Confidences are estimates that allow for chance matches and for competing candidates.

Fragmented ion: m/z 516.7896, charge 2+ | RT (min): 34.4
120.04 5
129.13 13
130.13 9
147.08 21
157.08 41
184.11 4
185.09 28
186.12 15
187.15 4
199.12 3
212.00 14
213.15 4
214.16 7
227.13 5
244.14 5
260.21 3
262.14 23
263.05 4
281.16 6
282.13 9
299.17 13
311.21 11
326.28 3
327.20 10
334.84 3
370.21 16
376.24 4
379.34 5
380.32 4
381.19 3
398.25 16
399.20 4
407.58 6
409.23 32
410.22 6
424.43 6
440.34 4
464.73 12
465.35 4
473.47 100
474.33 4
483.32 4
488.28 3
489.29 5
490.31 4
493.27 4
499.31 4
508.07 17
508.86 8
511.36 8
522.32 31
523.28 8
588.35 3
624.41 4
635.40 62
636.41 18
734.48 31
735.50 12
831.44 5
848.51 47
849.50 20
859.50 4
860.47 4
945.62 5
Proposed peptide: SPNVLLFDK (0.99)
PTMs: none | Chemical formula: C48H77N11O14 | Calculated monoisotopic mass: 1031.5651 Da | Precursor mass error: -0.5 ppm | Cleavages seen: 8 of 8 | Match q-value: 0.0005 | Protein: Uncharacterized protein (Ccel_0835, B8I8H9) | Protein's organism: Ruminiclostridium cellulolyticum | Precursor neutral mass: 1031.565 Da
Peak annotations: F immonium at 120.04; y1-H2O at 129.13; y1 at 147.08; a2 at 157.08; b2 at 185.09; y2-H2O at 244.14; y2 at 262.14; b3-H2O at 281.16; b3-NH3 at 282.13; b3 at 299.17; a4 at 370.21; b4 at 398.25; b4 M+1 at 399.20; y3 at 409.23; y3 M+1 at 410.22; y8++ at 473.47; a5 at 483.32; b5-H2O at 493.27; precursor-H2O++ at 508.07; b5 at 511.36; y4 at 522.32; y4 M+1 at 523.28; b6 at 624.41; y5 at 635.40; y5 M+1 at 636.41; y6 at 734.48; y6 M+1 at 735.50; y7-NH3 at 831.44; y7 at 848.51; y7 M+1 at 849.50; y8 at 945.62

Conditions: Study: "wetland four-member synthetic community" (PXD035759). Experimental condition: organism: Ruminiclostridium cellulolyticum + Desulfovibrio vulgaris + Methanospirillum hungatei + Methanosaeta concilii; strain: H10 + Hildenborough + JF-1 + GP6; material: cells (quad-culture cell pellet); medium: modified VM medium with 10 g/L cellulose. Digestion: trypsin. Fragmentation by HCD; spectra measured on LTQ Orbitrap Elite. Fragment masses are of low resolution, good to about 0.5 m/z.